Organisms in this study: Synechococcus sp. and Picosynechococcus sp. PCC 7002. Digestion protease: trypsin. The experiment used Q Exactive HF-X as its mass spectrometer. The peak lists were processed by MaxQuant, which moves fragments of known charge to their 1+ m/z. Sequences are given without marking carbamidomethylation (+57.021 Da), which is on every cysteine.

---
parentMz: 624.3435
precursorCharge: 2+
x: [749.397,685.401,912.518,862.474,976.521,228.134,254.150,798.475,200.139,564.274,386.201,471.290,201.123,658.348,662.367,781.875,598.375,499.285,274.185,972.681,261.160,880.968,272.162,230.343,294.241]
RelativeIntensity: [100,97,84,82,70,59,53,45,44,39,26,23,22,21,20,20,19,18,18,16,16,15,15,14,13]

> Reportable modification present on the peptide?
Yes, list oxidation on M7.

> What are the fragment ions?
y2 +VR 274.185, y5 +M(+15.99)QL 662.367, y6 +S 749.397, y7 +L 862.474, y8 +N 976.521, b3 +ASI 272.162, b4 +N 386.201, b5 +L 499.285, y6-CH4SO 685.401, y7-CH4SO 798.475, y8-CH4SO 912.518, b3-H2O 254.150, a5 471.290, internal IN-CO 200.139, internal SI 201.123, internal IN 228.134

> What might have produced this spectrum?
ASINLSM(+15.99)QLVR 0.99

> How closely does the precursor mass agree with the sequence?
The m/z calculates to 624.3425, so the error is +1.7 ppm.

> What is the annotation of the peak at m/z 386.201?
That's b4 at m/z 386.201, in other words the first 4 residues (ASIN), charge 1+.